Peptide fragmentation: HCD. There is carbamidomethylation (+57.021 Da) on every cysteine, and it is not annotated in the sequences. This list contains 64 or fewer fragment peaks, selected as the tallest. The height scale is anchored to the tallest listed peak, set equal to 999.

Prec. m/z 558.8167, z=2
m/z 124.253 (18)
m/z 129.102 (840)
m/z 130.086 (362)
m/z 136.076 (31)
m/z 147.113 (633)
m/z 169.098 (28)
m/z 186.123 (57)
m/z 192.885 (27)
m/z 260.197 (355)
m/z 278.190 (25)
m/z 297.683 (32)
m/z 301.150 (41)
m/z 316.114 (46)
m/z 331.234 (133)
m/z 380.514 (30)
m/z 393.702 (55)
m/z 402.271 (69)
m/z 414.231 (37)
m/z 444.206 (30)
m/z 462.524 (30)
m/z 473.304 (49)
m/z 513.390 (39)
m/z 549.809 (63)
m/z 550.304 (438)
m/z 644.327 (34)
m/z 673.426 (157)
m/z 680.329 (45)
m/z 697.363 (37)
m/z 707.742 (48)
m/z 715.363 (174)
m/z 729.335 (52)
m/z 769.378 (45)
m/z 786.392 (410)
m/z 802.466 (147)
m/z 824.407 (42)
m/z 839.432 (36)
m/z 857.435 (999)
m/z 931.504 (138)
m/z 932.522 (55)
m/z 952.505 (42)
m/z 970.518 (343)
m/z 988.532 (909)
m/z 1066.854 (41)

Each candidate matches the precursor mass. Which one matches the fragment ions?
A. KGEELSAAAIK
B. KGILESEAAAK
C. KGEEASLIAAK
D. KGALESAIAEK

Chosen: A (KGEELSAAAIK). Matched b and y ions stand at 17 for A, 5 for B, 10 for C and 5 for D.

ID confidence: confident
Labelled peaks:
mz,ion
129.102,y1-18
130.086,y1-17
147.113,y1
169.098,b2-17
186.123,b2
260.197,y2
301.150,int(SAAA)
316.114,int(GEE)
331.234,y3
393.702,b8(2+)
402.271,y4
444.206,b4
473.304,y5
549.809,precursor-18(2+)
550.304,precursor-17(2+)
644.327,b6
673.426,y7
715.363,b7
769.378,b8-17
786.392,b8
802.466,y8
839.432,b9-18
857.435,b9
931.504,y9
952.505,b10-18
970.518,b10
988.532,y10